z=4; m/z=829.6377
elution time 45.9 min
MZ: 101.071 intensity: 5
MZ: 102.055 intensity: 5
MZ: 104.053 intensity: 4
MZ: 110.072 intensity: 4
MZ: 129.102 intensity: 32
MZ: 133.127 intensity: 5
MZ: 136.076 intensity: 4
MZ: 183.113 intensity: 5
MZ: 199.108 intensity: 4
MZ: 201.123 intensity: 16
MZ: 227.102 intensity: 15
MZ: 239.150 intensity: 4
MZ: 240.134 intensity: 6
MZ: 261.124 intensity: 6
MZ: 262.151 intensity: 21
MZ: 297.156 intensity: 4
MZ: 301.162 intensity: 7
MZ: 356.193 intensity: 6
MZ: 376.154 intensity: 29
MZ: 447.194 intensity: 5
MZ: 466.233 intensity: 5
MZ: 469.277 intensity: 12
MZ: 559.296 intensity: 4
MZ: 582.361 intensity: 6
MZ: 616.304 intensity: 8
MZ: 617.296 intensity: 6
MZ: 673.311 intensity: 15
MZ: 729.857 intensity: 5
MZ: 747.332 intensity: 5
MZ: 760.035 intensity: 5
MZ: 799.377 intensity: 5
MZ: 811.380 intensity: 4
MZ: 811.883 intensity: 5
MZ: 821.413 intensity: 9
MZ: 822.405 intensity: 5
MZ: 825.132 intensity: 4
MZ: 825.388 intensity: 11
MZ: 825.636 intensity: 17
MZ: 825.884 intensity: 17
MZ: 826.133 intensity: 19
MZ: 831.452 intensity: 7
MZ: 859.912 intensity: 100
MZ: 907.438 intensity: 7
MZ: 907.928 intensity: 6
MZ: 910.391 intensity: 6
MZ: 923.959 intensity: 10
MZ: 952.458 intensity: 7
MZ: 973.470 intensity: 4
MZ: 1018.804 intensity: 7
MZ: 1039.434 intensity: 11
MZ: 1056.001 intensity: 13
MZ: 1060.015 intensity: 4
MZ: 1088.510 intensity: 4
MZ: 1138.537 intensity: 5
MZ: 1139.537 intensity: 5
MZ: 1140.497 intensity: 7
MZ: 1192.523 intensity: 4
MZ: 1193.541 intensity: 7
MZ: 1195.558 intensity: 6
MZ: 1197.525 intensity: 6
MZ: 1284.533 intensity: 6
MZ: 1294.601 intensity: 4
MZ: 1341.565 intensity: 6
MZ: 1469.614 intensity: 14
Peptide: GSRPMSMYETGSGQKPYLPMGEASRPEESR
Chance of being right: 0.99
Not ruled out: none in contention
Modifications: none; Precursor error: +3.0 ppm; Protein match: ARF GTPase-activating protein GIT2 (GIT2, Q14161); Organism: Homo sapiens
Peak annotations: 262.151 is y2; 617.296 is y5; 466.233 is y8(2+); 673.311 is y12(2+); 729.857 is y13(2+); 811.380 is y14(2+); 859.912 is y15(2+); 923.959 is y16(2+); 616.304 is y16(3+); 1060.015 is y19(2+); 301.162 is b3; 747.332 is b7; 910.391 is b8; 1039.434 is b9; 1284.533 is b12; 1341.565 is b13; 1469.614 is b14; 1018.804 is b28(3+); 825.132 is precursor-18(4+); 825.388 is precursor-17(4+); 199.108 is int. PE-28; 227.102 is int. PE; 261.124 is int. PY; 101.071 is imm. Q; 102.055 is imm. E; 104.053 is imm. M; 136.076 is imm. Y; 811.883 is y14(2+) iso1; 825.636 is precursor-17(4+) iso1; 825.884 is precursor-17(4+) iso2; 826.133 is precursor-17(4+) iso3

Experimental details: Organism of origin: Homo sapiens. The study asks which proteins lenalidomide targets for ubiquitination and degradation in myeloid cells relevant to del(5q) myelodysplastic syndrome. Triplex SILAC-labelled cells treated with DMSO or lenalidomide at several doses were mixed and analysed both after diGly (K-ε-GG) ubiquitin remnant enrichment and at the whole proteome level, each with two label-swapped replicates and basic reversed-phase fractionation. The digestion used trypsin. Spectra were acquired by HCD fragmentation.